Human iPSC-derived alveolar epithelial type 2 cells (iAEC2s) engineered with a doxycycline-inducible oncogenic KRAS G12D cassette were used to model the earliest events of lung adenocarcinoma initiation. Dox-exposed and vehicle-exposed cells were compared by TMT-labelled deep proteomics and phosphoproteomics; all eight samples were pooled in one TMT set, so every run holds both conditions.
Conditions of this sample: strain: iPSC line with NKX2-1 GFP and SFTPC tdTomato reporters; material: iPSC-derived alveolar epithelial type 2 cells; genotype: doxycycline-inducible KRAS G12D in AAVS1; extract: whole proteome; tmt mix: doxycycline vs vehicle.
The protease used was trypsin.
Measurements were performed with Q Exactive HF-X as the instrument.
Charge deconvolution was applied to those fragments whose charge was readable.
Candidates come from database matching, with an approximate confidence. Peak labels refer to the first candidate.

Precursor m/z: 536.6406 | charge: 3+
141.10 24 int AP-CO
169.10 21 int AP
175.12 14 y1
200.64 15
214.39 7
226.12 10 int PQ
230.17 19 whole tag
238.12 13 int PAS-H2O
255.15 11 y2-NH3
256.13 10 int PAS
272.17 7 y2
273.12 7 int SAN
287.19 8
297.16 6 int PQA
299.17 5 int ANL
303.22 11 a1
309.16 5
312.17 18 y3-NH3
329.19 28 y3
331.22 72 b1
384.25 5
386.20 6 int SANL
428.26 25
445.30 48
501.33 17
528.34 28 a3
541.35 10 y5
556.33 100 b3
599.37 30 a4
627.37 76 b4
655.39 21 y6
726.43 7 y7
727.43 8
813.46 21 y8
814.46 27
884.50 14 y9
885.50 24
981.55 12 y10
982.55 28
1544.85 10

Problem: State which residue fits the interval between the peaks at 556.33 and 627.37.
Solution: Observed 71.04, residue mass 71.04, matched to alanine (A).

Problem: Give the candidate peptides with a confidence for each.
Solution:
  [+229.1629]-TPQAPASANLVGPR (confidence 0.99)